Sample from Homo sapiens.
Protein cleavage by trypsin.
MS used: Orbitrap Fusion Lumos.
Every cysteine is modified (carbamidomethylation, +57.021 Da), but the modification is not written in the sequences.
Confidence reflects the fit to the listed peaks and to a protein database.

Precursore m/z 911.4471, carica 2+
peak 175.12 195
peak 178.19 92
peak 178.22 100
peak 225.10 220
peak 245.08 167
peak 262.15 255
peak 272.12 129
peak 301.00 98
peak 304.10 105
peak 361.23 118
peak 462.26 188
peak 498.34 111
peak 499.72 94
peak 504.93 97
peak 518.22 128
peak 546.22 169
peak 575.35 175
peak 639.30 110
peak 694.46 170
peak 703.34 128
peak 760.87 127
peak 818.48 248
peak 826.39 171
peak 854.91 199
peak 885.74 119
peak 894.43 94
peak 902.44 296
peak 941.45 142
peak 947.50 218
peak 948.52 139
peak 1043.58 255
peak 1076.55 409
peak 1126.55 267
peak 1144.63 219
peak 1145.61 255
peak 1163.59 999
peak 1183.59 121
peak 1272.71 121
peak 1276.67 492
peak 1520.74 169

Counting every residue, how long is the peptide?
16 amino acid residues.

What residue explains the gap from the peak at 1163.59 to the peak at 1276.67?
A gap of 113.08 fits leucine or isoleucine (L/I), residue mass 113.08.

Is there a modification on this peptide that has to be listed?
No, none to report.

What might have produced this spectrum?
LGMDELSEEDKLTVSR
Reliability: near certain

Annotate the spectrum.
y_10 1163.59; y_11 1276.67; y_9 1076.55; prec-H2O 2+ 902.44; y_2 262.15; y_7 818.48; y_8 947.50; y_15 2+ 854.91; y_1 175.12; y_4 462.26; y_5 575.35; y_14 2+ 826.39; y_13 1520.74; b_5 546.22; internal-DE 245.08; a_5 518.22; y_13 2+ 760.87; internal-GMD 304.10

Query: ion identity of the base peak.
m/z: 1163.59 | Ion: y_10 | Description: the last 10 residues (SEEDKLTVSR), charge 1+

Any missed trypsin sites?
Uncut after K11; total 1.

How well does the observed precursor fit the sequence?
The calculated m/z equals 911.4486; accordingly, the error equals -1.6 ppm.

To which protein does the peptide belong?
ATP synthase F(1) complex subunit beta, mitochondrial (ATP5F1B, P06576), residues 441 to 456.